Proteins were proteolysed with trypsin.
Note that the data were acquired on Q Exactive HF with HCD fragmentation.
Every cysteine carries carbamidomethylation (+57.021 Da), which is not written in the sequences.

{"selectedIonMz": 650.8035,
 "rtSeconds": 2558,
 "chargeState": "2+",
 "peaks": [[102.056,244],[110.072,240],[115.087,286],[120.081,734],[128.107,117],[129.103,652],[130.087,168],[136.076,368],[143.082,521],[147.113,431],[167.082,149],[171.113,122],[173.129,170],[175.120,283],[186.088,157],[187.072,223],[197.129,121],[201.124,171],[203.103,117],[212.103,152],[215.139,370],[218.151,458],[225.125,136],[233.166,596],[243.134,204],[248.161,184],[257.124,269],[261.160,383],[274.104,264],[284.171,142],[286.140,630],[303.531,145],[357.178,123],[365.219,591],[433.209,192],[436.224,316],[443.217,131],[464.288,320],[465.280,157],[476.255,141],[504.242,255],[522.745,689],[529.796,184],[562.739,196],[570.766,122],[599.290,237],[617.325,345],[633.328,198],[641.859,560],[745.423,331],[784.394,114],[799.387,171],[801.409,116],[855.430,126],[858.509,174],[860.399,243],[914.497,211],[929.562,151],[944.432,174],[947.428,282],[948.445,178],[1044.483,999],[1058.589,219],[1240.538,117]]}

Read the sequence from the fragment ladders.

Neutral mass 1299.592 Da (precursor m/z 650.8035, 2+).

Beginning at water plus a proton (19.018), read the y ions from the C-terminus:
y1 147.113: +128.095 = K
y2 248.161: +101.048 = T
y4 436.224: +188.063 = a gap consistent with G + M, or S + T
y5 599.290: +163.066 = Y
y7 860.399: +261.109 = a gap consistent with F + N
y8 947.428: +87.029 = S
y9 1044.483: +97.055 = P
Subtract the last y ion from the whole peptide (MH+): 256.12 = tentatively Q + Q

b series, read from the N-terminus, beginning at a proton (1.007):
b2 143.082: +142.075 = tentatively A + A
b3 257.124: +114.042 = N

From these steps alone: [gap 142.075]NPS[gap 261.109]Y[gap 188.063]TK.

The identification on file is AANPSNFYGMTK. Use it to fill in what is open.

142.075 Da is AA, whose residues add up to 142.074.
261.109 Da is NF, whose residues add up to 261.111.
188.063 Da is GM, whose residues add up to 188.062.
The whole peptide comes to 1299.592 Da, against 1299.592 measured.

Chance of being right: 99%
Assignments:
- 115.087: a2+
- 120.081: imm(F)
- 129.103: y1-H2O+
- 130.087: y1-NH3+
- 136.076: imm(Y)
- 143.082: b2+
- 147.113: y1+
- 248.161: y2+
- 257.124: b3+
- 436.224: y4+
- 522.745: y9++
- 570.766: y10-H2O++
- 599.290: y5+
- 860.399: y7+
- 947.428: y8+
- 1044.483: y9+